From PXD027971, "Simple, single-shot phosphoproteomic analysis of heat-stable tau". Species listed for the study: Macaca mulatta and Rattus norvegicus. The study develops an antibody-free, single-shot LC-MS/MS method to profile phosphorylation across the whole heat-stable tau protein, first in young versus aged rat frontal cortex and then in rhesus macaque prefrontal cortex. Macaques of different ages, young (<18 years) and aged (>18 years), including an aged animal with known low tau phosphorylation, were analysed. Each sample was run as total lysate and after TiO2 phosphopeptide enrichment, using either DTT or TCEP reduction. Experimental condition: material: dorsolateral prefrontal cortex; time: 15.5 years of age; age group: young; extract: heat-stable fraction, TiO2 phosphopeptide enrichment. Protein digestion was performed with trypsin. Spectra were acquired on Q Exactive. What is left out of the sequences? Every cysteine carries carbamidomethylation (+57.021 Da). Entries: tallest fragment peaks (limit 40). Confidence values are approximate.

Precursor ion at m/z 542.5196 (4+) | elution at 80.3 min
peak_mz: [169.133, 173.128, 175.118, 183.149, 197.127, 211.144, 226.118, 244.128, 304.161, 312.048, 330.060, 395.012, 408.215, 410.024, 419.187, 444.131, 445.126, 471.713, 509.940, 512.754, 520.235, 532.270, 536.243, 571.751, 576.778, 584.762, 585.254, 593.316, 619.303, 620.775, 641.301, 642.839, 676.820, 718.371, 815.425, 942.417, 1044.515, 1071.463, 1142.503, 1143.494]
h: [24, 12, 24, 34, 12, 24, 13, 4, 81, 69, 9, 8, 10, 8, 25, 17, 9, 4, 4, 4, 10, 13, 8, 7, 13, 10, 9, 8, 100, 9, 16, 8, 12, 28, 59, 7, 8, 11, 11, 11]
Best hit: LPPPRS[+79.9663]PQAQEAPVSIDER (confidence 99%)
Formula: C90H148N27O33P
Calculated mass: 2166.0470 Da
Precursor error: +1.0 ppm
Matched intensity: 66%
Order not shown by the fragments: L1-P2, P3-A9
Identified fragments:
175.12,y1
304.16,y2
419.19,y3
532.27,y4
619.30,y5
718.37,y6
815.43,y7
408.22,y7++
211.14,b2
512.75,b9++
576.78,b10++
641.30,b11++
676.82,b12++
183.15,a2
169.13,internal PV-CO
197.13,internal PV
226.12,internal PQ